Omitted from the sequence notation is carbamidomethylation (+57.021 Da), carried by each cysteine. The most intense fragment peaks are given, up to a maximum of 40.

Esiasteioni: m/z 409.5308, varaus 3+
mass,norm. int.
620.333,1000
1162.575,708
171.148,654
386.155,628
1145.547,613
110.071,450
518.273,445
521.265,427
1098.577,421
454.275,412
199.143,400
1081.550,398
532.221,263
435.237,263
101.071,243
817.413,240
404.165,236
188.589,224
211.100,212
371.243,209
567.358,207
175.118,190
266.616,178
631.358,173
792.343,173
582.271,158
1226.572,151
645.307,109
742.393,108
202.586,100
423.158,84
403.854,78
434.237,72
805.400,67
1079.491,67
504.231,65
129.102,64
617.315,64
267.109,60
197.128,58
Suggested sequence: HEHQLM[Oxidation]LM[Oxidation]R
Certainty: secure
Mods: oxidation on M6 and oxidation on M8
Molecular formula: C50H83N17O15S2
Cleavages seen: 6 of 8
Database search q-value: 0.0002
Protein match: Paraspeckle component 1 (PSPC1, Q8WXF1)
Location: 313-321
Order not shown by the fragments: H1-E2, L7-M8
Annotated peaks:
- y1, 175.118
- y3, 435.237
- y4, 582.271
- b2, 267.109
- b3, 404.165
- b3++, 202.586
- b4, 532.221
- b4++, 266.616
- b5, 645.307
- b6, 792.343
- y4-CH4SO, 518.273
- y5-CH4SO, 631.358
- b3-H2O, 386.155
- a4, 504.231
- a5, 617.315
- precursor-NH3+++, 403.854
- precursor, 1226.572
- imm Q, 101.071
- imm H, 110.071

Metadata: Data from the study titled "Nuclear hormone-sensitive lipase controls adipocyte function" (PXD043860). Sample: Homo sapiens. Protein digestion was performed with trypsin. The instrument was Q Exactive. Multiply charged fragments may be listed at their singly charged m/z, since the data were charge-deconvoluted.